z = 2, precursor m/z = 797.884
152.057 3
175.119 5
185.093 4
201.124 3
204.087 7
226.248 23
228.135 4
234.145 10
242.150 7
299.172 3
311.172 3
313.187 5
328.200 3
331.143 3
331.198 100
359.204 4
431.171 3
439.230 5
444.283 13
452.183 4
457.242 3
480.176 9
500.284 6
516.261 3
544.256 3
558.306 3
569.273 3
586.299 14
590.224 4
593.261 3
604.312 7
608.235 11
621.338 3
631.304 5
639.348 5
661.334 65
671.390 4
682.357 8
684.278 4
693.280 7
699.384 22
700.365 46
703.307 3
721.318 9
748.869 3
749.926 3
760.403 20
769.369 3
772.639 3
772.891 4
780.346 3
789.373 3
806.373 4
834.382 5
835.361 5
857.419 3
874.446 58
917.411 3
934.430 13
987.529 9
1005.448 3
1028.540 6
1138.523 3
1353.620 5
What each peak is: 234.145 = y2, 331.198 = y3, 444.283 = y4, 604.312 = y5, 661.334 = y6, 760.403 = y7, 874.446 = y8, 987.529 = y9, 1138.523 = y10, 1353.620 = y13, 769.369 = y15²⁺, 242.150 = b3, 299.172 = b4, 457.242 = b6, 608.235 = b7, 721.318 = b8, 835.361 = b9, 934.430 = b10, 313.187 = y3-H2O, 586.299 = y5-H2O, 857.419 = y8-NH3, 439.230 = b6-H2O, 590.224 = b7-H2O, 703.307 = b8-H2O, 917.411 = b10-NH3, 789.373 = precursor-NH3²⁺, 185.093 = internal PS, 228.135 = internal LN, 331.143 = internal GC[Carbamidomethyl]I, 431.171 = internal NVGC[Carbamidomethyl], 480.176 = internal TC[Trioxidation]LN
Top hit: GALGGTC[Trioxidation]LNVGC[Carbamidomethyl]IPSK
Conf.: 90%
Modifications: trioxidation on C7 and carbamidomethylation on C12; Intensity explained: 65%; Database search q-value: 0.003; Residues the ladder does not order: A2-L3, G5-T6, S15-K16

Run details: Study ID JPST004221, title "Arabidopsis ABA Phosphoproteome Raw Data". Sample species: Arabidopsis thaliana. Experimental condition: strain: Col-0; genotype: wild type; material: shoot; treatment: abscisic acid (ABA); dose: 50 µM; time: 90 min; extract: phosphopeptide enrichment (HAMMOC). Peptides were produced with trypsin as the protease. Fragmentation: HCD; instrument: Q Exactive.